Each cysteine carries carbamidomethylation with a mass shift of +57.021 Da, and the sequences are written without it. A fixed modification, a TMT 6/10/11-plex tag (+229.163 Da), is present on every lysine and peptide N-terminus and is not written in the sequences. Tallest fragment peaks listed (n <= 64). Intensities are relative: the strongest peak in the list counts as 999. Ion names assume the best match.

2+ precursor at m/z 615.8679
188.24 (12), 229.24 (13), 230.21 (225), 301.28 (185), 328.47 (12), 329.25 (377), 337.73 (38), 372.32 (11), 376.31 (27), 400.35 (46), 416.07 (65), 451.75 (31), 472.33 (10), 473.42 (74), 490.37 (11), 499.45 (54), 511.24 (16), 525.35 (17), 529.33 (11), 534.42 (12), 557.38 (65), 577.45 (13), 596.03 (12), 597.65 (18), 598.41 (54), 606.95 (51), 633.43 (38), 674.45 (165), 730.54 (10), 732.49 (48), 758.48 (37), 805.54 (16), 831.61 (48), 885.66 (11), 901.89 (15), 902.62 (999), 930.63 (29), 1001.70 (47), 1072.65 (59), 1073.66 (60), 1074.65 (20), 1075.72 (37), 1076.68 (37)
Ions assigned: 376.31 (y(1) +K) | 490.37 (y(2) +N) | 674.45 (y(4) +PS) | 337.73 (y(4)++) | 902.62 (y(6) +PM) | 451.75 (y(6)++) | 329.25 (b(1) +V) | 557.38 (b(3) +PM) | 473.42 (y(2)-NH3) | 301.28 (a(1)) | 529.33 (a(3)) | 606.95 (parent-H2O++)
Leading candidate: VPMPSNK
Confidence: 99%
Modified residues: only the fixed ones | Monoisotopic mass: 1229.7208 Da | Error: +0.4 ppm | Explained intensity: 65% | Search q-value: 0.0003 | From protein: Protein IWS1 homolog (IWS1, Q96ST2) | Location: 754-760 | Protein's organism: Homo sapiens | Measured neutral mass: 1229.721 Da

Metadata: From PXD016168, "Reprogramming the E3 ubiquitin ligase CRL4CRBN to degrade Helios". The sample under study is from Homo sapiens. The proteins underwent trypsin digestion. Note that the data were acquired on Orbitrap Fusion Lumos with CID fragmentation. Fragment masses are of low resolution, good to about 0.5 m/z.